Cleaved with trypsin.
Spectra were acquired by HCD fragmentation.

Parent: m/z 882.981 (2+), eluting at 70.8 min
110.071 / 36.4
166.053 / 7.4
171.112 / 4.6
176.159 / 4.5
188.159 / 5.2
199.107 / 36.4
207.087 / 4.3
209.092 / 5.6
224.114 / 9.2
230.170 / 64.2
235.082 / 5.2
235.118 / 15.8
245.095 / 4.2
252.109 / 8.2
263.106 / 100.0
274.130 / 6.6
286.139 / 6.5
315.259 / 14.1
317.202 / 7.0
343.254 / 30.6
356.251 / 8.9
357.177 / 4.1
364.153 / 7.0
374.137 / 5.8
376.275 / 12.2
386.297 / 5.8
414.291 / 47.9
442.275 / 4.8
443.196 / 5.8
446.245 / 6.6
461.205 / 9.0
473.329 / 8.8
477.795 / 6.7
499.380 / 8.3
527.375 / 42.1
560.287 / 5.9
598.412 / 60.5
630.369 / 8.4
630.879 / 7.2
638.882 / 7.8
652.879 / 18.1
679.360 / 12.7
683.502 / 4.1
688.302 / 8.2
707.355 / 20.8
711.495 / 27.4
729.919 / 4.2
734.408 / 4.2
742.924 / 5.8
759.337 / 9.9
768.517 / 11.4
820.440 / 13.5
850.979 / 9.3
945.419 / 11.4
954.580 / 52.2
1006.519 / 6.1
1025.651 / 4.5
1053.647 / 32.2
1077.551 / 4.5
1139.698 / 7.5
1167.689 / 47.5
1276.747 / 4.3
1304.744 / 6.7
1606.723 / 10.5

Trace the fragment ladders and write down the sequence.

Charge 2+ and m/z 882.981 put the neutral mass of the precursor at 1763.947 Da.

Start at 19.018 (water plus a proton) and follow the y series from the C-terminus:
y1 166.053: +147.035 = M(+15.99)
y2 263.106: +97.053 = P
y3 364.153: +101.047 = T
y4 461.205: +97.052 = P
Whole peptide (MH+) minus the last y ion: 1303.75 = a stretch of undetermined residues

Reading from the N-terminal end, the b series starts at a proton (1.007):
b1 343.254: +342.247 = L/I with the terminal +229.16
b2 414.291: +71.037 = A
b3 527.375: +113.084 = L/I
b4 598.412: +71.037 = A
b5 711.495: +113.083 = L/I
b6 768.517: +57.022 = G
b 954.580: +186.063 = possibly W, or A + D, or E + G (order not shown)
b 1053.647: +99.067 = V
b 1167.689: +114.042 = N
b 1304.744: +137.055 = H

Putting the steps together: [TMT6plex]-LALALG{186.063}VNHPTPM[Oxidation]. This is not a full sequence. Mass does not tell L from I, so L stands for either.

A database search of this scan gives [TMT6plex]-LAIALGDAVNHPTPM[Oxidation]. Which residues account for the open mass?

- DA: calculated 186.064, observed 186.063
Whole peptide: calculated 1763.944 Da, measured 1763.947.

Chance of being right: 0.90
Runners-up: [TMT6plex]-LAIALGDAVNHPTP[Oxidation]M, probability 0.05
Labelled peaks, taking the likeliest candidate:
ion	m/z
y2	263.106
whole tag	230.170
b4	598.412
b8	954.580
b2	414.291
b10	1167.689
b3	527.375
y2-CH4SO	199.107
immonium H	110.071
b9	1053.647
b1	343.254
b5	711.495
b11^2+	652.879
int(HP)	235.118
a1	315.259
b6	768.517
p-CH4SO^2+	850.979
int(NH-CO)	224.114
y4	461.205
a3	499.380
int(NH)	252.109
a10	1139.698
y1	166.053
y3	364.153
b11	1304.744
int(LGD)	286.139
b13-H2O^2+	742.924
a2	386.297
y4-H2O	443.196
int(LG)	171.112
a9	1025.651
a11	1276.747
y2-H2O	245.095
int(ALGD)	357.177
a5	683.502